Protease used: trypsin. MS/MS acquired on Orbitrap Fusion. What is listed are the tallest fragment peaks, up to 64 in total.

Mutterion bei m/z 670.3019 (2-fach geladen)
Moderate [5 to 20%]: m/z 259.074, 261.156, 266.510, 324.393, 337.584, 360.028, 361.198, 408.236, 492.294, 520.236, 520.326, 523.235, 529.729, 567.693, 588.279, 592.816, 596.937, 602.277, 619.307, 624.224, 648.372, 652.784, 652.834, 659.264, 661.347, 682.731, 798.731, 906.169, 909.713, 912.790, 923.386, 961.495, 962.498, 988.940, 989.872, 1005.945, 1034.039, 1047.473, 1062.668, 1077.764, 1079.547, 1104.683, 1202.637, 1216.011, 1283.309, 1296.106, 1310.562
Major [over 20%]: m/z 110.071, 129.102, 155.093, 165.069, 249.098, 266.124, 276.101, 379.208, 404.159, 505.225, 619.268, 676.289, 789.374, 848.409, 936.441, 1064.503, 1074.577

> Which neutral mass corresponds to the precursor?
With 1.00728 as the proton mass, (m/z − 1.00728) × 2 = 1338.589 Da.

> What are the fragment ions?
y1-H2O (129.102); b2-NH3 (259.074); b2 (276.101); b3 (404.159); y4 (505.225); y5 (619.268); y6-NH3 (659.264); y6 (676.289); y7 (789.374); y8 (936.441); y9-NH3 (1047.473); y9 (1064.503)

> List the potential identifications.
M[Oxidation]QQFLGNNEDK
ID confidence: very high
Also possible: none

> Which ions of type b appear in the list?
b2 and b3.